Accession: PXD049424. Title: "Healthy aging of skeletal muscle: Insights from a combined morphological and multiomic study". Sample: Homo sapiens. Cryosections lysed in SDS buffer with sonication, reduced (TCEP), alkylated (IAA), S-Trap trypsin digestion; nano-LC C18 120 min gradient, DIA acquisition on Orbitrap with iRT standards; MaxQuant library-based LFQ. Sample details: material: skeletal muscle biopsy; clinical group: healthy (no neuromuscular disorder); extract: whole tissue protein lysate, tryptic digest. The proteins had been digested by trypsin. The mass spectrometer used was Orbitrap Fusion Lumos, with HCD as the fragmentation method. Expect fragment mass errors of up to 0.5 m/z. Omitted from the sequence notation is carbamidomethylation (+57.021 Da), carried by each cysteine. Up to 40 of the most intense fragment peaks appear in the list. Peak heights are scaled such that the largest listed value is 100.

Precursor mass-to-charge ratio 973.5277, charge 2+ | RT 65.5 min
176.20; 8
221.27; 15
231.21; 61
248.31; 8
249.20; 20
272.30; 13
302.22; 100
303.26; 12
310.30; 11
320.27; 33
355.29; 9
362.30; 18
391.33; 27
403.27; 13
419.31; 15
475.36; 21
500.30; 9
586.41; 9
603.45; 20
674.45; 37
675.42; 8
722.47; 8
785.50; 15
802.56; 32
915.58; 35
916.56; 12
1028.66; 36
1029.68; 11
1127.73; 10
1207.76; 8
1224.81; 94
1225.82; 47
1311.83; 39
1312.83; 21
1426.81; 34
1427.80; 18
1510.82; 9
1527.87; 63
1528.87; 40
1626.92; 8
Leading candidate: FTAVTDSPVLLQAQLNTK (high)
From protein: Nebulin (NEB, P20929)
Identified fragments: 248.31 = y2+, 362.30 = y3+, 475.36 = y4+, 603.45 = y5+, 674.45 = y6+, 802.56 = y7+, 915.58 = y8+, 1028.66 = y9+, 1127.73 = y10+, 1224.81 = y11+, 1311.83 = y12+, 1426.81 = y13+, 1527.87 = y14+, 1626.92 = y15+, 249.20 = b2+, 320.27 = b3+, 419.31 = b4+, 722.47 = b7+, 586.41 = y5-NH3+, 785.50 = y7-NH3+, 1207.76 = y11-NH3+, 1510.82 = y14-NH3+, 231.21 = b2-H2O+, 302.22 = b3-H2O+, 221.27 = a2+, 391.33 = a4+, 675.42 = y6+ 13C, 916.56 = y8+ 13C, 1029.68 = y9+ 13C, 1225.82 = y11+ 13C, 1312.83 = y12+ 13C, 1427.80 = y13+ 13C, 1528.87 = y14+ 13C